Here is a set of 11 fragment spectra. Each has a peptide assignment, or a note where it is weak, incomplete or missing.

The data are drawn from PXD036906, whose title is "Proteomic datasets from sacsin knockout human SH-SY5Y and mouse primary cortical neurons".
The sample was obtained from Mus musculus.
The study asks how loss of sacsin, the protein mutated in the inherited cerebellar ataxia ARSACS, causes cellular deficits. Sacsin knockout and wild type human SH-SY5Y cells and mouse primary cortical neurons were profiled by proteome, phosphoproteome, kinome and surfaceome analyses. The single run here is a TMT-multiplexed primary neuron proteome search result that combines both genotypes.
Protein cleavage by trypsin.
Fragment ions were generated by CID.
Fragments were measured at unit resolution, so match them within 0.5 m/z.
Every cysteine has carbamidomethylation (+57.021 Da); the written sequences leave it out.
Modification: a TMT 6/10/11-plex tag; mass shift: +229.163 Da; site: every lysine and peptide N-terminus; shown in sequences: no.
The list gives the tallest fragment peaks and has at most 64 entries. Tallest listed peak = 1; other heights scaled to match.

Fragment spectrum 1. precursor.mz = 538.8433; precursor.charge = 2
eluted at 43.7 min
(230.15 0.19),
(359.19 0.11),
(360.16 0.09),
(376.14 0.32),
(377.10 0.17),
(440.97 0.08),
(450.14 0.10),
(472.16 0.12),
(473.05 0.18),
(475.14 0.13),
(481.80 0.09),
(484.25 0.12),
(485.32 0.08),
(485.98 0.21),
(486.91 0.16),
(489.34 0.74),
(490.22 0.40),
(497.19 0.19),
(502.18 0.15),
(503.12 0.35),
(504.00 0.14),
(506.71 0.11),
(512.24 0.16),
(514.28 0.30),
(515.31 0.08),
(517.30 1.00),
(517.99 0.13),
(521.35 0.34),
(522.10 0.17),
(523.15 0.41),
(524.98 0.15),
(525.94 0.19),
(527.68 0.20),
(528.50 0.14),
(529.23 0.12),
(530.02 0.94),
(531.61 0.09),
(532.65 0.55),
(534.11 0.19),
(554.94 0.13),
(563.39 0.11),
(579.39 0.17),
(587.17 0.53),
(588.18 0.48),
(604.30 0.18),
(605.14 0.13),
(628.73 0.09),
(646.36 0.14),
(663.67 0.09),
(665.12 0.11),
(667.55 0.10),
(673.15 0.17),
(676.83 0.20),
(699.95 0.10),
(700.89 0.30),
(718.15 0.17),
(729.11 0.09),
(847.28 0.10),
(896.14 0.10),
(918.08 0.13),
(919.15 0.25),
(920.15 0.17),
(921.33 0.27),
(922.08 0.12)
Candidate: no peptide assigned
Measured neutral mass: 1075.672 Da

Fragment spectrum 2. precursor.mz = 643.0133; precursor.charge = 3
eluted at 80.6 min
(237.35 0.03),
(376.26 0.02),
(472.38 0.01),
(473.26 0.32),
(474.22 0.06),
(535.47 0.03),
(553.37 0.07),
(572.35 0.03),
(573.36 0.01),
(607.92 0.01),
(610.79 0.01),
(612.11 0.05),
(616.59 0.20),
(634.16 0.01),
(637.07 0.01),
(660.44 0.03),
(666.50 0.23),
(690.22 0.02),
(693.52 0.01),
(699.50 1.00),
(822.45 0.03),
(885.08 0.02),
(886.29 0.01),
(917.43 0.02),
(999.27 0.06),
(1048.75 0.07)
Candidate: none found
Measured neutral mass: 1926.018 Da

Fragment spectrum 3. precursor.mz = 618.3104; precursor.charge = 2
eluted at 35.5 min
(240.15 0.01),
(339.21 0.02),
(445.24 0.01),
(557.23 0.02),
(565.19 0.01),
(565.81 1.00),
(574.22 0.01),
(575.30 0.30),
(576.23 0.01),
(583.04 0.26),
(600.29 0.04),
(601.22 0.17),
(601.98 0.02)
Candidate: unassigned
Measured neutral mass: 1234.606 Da

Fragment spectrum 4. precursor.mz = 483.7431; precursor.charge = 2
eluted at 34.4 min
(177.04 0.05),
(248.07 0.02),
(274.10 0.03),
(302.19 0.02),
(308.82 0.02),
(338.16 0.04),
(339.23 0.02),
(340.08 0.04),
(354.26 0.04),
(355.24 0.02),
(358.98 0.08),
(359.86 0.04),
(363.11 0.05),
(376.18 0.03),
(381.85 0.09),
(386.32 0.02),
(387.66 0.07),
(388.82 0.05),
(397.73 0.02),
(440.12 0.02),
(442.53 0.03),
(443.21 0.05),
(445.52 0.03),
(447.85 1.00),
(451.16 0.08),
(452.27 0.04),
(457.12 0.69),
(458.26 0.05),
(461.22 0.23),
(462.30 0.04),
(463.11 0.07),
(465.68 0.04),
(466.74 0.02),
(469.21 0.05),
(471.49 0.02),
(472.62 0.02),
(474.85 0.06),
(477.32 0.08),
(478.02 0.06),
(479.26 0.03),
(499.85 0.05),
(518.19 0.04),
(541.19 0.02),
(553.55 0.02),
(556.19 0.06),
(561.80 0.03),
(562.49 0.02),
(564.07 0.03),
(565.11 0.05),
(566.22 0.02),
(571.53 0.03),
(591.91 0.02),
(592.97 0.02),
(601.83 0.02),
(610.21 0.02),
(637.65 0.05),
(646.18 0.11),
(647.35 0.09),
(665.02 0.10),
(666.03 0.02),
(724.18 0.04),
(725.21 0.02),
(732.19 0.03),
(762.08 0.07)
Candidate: unknown
Measured neutral mass: 965.472 Da

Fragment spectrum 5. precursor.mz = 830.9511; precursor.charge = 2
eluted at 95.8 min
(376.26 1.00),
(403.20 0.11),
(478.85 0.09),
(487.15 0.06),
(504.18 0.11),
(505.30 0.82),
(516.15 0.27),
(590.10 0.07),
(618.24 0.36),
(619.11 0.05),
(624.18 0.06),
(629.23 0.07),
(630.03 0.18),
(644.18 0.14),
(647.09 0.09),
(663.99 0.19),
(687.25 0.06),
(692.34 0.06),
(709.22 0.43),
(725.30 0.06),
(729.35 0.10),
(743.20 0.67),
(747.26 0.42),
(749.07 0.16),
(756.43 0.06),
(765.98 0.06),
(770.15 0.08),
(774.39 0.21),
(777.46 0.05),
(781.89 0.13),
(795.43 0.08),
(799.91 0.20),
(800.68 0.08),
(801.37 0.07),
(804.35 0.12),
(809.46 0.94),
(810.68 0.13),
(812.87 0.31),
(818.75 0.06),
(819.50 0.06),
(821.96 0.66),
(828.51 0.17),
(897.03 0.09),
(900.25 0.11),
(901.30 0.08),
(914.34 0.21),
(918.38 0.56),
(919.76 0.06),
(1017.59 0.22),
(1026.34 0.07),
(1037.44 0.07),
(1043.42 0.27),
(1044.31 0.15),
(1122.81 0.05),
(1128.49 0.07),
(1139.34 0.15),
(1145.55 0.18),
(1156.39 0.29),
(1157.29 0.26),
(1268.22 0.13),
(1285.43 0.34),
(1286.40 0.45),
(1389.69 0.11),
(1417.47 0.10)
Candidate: unassigned
Measured neutral mass: 1659.888 Da

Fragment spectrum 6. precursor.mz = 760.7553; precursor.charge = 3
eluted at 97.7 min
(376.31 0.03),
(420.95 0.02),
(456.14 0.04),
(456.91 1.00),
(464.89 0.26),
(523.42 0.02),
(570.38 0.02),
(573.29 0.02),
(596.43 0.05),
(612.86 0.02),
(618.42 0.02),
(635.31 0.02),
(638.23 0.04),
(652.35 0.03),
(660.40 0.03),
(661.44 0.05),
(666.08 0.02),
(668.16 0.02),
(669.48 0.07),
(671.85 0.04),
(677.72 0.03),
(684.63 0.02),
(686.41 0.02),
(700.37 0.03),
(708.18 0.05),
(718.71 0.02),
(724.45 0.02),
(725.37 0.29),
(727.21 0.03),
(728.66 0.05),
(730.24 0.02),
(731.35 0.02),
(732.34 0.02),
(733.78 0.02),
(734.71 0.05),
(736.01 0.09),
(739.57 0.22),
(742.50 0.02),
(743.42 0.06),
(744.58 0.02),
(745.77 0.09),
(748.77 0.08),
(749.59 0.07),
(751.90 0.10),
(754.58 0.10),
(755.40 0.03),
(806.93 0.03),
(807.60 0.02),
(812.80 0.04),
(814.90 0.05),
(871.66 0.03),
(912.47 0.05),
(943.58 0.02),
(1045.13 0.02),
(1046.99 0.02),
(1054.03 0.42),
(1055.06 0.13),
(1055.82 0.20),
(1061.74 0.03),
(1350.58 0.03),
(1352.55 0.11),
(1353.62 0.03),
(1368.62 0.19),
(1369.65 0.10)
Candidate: none found
Measured neutral mass: 2279.244 Da

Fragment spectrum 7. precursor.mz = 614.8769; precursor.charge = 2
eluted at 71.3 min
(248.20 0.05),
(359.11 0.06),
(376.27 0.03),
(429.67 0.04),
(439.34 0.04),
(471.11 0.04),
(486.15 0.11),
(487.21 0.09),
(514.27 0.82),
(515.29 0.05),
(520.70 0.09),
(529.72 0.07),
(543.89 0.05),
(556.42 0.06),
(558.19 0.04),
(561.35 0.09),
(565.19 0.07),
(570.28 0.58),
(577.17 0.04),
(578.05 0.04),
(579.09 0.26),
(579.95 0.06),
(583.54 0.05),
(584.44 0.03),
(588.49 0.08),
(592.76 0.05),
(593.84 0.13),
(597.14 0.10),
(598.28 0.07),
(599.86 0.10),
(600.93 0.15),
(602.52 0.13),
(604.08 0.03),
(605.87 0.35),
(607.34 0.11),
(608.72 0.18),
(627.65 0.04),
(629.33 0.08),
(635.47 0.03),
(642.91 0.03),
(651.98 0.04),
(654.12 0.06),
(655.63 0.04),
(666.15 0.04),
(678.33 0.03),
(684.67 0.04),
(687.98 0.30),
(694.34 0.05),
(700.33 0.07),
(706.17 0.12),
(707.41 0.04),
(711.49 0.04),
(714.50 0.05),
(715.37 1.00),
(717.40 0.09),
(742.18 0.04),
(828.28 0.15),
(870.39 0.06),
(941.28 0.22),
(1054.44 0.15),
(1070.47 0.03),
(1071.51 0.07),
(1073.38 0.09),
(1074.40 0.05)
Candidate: EQLDLLLR
ID confidence: 90%
Next best: none
Measured neutral mass: 1227.739 Da
Fragment ions:
ion	m/z
y4	514.27
y5	629.33
y7	870.39
b1	359.11
b4	715.37
b5	828.28
b6	941.28
b7	1054.44
p-H2O^2	605.87
y4+i	515.29

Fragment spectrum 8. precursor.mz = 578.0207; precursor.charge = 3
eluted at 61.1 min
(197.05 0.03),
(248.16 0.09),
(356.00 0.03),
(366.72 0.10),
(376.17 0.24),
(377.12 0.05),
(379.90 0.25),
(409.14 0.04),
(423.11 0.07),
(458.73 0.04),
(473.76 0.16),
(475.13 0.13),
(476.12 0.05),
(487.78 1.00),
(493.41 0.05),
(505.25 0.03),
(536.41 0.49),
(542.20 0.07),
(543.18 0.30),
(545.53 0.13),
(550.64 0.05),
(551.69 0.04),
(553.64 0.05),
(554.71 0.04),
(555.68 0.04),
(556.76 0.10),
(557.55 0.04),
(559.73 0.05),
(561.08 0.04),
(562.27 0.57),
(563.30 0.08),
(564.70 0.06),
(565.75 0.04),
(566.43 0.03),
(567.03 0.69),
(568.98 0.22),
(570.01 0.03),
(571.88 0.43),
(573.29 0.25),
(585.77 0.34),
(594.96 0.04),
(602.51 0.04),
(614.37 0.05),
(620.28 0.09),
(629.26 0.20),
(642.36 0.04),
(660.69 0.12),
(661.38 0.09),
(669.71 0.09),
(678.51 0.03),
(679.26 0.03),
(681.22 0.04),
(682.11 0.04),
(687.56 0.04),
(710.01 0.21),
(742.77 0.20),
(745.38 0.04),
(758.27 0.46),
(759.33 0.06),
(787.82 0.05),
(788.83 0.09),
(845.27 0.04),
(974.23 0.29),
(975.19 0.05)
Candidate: unidentified
Measured neutral mass: 1731.040 Da

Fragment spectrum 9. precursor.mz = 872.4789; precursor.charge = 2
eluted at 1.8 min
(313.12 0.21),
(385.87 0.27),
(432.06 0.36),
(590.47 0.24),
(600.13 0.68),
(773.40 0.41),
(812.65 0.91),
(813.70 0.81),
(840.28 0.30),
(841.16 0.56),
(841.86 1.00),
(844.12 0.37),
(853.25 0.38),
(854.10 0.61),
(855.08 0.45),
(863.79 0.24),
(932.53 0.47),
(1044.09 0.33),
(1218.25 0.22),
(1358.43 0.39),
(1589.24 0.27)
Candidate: no reliable match
Measured neutral mass: 1742.943 Da

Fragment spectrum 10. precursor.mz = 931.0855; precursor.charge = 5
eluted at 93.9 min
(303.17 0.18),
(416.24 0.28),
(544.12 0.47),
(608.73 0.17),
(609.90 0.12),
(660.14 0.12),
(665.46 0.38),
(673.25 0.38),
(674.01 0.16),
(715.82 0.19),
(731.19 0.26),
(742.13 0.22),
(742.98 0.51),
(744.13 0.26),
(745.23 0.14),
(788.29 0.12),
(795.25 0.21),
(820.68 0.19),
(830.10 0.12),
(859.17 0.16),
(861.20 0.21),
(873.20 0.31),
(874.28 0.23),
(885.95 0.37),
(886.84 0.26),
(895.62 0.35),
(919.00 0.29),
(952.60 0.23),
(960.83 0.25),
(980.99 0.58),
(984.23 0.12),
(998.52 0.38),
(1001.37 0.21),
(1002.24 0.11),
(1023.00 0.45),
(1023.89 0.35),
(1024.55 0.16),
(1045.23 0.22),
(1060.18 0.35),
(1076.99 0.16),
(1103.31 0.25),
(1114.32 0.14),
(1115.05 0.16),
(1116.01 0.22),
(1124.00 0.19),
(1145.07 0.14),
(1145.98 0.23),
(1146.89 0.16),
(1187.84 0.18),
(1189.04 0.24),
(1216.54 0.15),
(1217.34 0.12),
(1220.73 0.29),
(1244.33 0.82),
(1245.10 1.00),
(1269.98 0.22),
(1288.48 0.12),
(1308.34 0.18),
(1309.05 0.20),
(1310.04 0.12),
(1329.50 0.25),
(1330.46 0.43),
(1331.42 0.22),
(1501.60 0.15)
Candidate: unidentified
Measured neutral mass: 4650.391 Da

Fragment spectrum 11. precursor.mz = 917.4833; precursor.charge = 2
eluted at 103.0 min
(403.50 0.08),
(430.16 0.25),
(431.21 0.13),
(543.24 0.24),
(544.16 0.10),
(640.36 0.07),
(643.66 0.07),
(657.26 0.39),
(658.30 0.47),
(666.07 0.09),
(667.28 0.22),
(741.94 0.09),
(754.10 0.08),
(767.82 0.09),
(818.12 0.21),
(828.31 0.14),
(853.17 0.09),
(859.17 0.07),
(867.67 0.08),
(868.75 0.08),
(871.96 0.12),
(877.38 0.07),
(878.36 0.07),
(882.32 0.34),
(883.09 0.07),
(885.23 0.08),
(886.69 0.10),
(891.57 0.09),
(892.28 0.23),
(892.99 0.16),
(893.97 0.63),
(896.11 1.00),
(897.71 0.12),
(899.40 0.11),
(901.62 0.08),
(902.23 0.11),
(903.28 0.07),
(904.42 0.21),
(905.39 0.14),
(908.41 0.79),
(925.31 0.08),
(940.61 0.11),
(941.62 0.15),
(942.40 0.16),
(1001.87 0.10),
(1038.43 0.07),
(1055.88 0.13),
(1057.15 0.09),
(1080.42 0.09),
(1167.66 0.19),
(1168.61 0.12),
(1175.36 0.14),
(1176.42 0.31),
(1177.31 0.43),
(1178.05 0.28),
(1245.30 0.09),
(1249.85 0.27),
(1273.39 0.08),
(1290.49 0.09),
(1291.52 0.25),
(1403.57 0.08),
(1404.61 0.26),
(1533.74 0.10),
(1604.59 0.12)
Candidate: unassigned
Measured neutral mass: 1832.952 Da